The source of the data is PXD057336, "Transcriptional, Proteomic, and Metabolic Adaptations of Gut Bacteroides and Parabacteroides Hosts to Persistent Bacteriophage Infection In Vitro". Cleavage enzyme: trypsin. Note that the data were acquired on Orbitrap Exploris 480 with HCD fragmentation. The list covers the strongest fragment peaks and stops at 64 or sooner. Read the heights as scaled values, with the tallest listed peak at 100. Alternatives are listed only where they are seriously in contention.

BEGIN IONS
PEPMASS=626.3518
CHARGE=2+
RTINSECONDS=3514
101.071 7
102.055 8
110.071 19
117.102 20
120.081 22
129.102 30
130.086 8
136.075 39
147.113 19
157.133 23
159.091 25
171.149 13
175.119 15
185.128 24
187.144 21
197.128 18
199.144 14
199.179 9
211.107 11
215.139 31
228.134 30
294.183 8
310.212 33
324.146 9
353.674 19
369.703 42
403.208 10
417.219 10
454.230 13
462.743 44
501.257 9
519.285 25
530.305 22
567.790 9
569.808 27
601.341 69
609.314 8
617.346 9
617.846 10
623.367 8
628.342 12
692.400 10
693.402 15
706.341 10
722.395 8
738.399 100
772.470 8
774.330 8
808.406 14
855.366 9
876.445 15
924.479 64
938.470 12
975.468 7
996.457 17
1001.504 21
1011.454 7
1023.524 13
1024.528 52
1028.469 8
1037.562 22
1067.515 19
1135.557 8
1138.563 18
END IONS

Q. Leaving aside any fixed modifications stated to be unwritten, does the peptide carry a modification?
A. No.

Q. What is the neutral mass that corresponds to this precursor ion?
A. Evaluating 2 × (m/z − 1.00728) gives 1250.689 Da.

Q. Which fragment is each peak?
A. 175.12 y1 +R, 417.22 y3 +NQ, 530.31 y4 +L, 601.34 y5 +A, 738.40 y6 +H, 369.70 y6 2+, 924.48 y7 +W, 462.74 y7 2+, 1037.56 y8 +I, 519.29 y8 2+, 569.81 y9 2+ +T, 215.14 b2 +IT, 722.40 b6, 454.23 y7-NH3 2+, 197.13 b2-H2O, 310.21 b3-H2O, 187.14 a2, 617.35 prec-H2O 2+, 157.13 int AL-CO, 185.13 int AL, 228.13 int LN, 324.15 int WH, 101.07 Q immonium, 110.07 H immonium, 159.09 W immonium, 617.85 prec-H2O 2+ isotope

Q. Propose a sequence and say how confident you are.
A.
* ITIWHALNQR, 99%

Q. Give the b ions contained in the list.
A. b2 and b6.